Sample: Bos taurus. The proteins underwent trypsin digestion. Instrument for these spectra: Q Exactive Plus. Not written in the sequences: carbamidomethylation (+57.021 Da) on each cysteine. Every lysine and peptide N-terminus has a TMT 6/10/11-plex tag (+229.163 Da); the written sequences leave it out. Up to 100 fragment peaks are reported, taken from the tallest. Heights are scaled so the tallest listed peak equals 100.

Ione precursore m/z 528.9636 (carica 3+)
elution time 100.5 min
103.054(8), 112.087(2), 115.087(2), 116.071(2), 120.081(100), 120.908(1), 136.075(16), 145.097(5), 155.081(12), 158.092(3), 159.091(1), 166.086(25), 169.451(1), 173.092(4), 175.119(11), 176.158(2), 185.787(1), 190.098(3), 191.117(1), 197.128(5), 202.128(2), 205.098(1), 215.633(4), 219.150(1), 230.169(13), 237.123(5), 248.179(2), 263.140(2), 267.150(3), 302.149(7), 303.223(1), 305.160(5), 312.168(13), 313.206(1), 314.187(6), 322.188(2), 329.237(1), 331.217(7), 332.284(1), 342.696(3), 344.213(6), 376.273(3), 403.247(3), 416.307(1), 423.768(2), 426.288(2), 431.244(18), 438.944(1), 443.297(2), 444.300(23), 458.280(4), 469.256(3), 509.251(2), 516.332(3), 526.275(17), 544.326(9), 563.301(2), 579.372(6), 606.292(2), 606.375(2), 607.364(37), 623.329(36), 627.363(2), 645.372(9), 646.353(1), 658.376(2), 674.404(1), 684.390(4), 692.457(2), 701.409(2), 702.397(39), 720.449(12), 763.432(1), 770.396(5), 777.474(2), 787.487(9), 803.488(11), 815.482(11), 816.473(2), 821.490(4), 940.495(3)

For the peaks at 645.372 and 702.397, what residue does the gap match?
Gap of 57.025 observed, consistent with residue mass 57.021 for glycine (G).

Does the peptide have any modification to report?
Negative.

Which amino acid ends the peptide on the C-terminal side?
R, that is, arginine.

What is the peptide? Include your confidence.
1. NSLTGLFPGFFR [near certain]

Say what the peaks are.
112.087 imm(R-NH3)
120.081 imm(F)
155.081 internal PG
158.092 y1-NH3
175.119 y1
205.098 internal GF
230.169 tag ion
302.149 internal FPG
305.160 y2-NH3
312.168 y5^2+
322.188 y2
344.213 b1
403.247 a2
431.244 b2
469.256 y3
509.251 y4-NH3
516.332 a3
526.275 y4
544.326 b3
623.329 y5
627.363 b4-H2O
645.372 b4
674.404 a5
684.390 b5-H2O
702.397 b5
770.396 y6
787.487 a6
815.482 b6
940.495 y8

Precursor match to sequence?
Since the calculated m/z is 528.9627, the error works out to +1.7 ppm.